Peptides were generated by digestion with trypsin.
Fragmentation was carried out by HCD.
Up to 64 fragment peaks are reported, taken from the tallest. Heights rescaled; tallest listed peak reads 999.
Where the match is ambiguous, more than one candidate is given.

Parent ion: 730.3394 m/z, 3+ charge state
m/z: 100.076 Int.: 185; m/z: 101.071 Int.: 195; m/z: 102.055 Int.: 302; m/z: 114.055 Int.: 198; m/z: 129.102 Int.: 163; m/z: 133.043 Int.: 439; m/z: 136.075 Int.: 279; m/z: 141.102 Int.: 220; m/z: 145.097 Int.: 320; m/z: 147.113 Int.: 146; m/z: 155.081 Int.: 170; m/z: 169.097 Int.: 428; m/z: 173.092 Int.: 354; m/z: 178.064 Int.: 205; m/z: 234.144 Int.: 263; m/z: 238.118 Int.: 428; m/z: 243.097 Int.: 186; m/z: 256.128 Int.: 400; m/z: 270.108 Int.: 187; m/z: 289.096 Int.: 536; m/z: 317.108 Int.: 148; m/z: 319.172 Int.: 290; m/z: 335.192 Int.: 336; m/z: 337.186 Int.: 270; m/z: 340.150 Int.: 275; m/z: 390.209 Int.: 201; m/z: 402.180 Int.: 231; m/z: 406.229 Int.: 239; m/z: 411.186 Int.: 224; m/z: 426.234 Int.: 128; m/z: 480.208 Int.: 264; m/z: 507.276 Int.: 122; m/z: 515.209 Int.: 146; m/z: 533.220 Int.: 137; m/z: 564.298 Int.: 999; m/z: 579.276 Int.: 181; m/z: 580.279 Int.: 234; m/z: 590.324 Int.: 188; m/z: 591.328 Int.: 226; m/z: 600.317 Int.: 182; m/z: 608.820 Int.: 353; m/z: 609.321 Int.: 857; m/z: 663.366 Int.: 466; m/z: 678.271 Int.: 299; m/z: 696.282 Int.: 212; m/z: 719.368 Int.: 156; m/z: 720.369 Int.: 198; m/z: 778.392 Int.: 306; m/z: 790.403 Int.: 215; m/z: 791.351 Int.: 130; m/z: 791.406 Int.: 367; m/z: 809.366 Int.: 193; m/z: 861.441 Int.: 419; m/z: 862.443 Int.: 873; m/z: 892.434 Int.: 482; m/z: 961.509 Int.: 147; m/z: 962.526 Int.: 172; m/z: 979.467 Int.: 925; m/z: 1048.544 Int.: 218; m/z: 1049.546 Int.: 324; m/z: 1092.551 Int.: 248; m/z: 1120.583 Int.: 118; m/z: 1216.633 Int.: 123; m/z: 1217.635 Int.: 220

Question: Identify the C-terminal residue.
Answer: Lysine, symbol K.

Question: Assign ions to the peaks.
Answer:
| m/z | ion |
|---|---|
| 147.113 | y_1 +K |
| 234.144 | y_2 +S |
| 335.192 | y_3 +T |
| 406.229 | y_4 +A |
| 507.276 | y_5 +T |
| 564.298 | y_6 +G |
| 663.366 | y_7 +V |
| 778.392 | y_8 +D |
| 892.434 | y_9 +N |
| 979.467 | y_10 +S |
| 1092.551 | y_11 +L |
| 173.092 | b_2 +AT |
| 533.220 | b_6 |
| 696.282 | b_7 +Y |
| 809.366 | b_8 +I |
| 129.102 | y_1-H2O |
| 155.081 | b_2-H2O |
| 270.108 | b_3-H2O |
| 515.209 | b_6-H2O |
| 678.271 | b_7-H2O |
| 791.351 | b_8-H2O |
| 145.097 | a_2 |
| 317.108 | int(SND) |
| 402.180 | int(IC[Carbamidomethyl]Q) |
| 101.071 | Imm-Q |
| 133.043 | Imm-C(cam) |
| 136.075 | Imm-Y |

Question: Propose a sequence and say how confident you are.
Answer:
#1 ATDSGTYIC[Carbamidomethyl]QLSNDVGTATSK (prob. 99%)

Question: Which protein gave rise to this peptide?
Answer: Titin (TTN, Q8WZ42), residues 5759 to 5779.

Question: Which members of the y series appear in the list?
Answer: y1, y2, y3, y4, y5, y6, y7, y8, y9, y10 and y11.